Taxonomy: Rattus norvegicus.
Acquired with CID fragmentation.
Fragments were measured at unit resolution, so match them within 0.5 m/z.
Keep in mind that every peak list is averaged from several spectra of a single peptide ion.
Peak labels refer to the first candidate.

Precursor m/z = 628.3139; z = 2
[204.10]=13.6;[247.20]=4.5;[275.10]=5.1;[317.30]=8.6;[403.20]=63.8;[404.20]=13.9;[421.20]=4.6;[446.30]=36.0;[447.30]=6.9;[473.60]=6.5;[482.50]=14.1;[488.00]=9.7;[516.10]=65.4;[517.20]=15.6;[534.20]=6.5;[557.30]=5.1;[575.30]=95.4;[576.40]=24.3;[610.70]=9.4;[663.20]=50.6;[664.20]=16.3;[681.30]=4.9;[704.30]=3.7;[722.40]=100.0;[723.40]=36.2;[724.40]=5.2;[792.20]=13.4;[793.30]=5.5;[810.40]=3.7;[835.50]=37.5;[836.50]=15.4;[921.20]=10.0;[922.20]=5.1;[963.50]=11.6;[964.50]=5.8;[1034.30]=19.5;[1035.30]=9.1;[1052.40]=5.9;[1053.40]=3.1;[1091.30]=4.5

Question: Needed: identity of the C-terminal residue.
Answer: Lysine (K).

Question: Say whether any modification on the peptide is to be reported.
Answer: No, none.

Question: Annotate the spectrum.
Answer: 204.10: y2 +GK, 317.30: y3 +L, 446.30: y4 +E, 575.30: y5 +E, 722.40: y6 +F, 835.50: y7 +L, 963.50: y8 +Q, 482.50: y8++, 421.20: b3 +EYQ, 534.20: b4 +L, 681.30: b5 +F, 810.40: b6 +E, 1052.40: b8 +EL, 557.30: y5-H2O, 704.30: y6-H2O, 275.10: b2-H2O, 403.20: b3-H2O, 447.30: y4 iso1, 576.40: y5 iso1, 723.40: y6 iso1, 836.50: y7 iso1, 964.50: y8 iso1, 1053.40: b8 iso1

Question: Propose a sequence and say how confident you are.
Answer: EYQLFEELGK
Chance of being right: 99%

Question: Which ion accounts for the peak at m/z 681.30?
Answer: The peak at m/z 681.30 is assigned to b5, which represents the first 5 residues (EYQLF), charge 1+.

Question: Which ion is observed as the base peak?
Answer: Identity of m/z 722.40: y6 - the last 6 residues (FEELGK), charge 1+.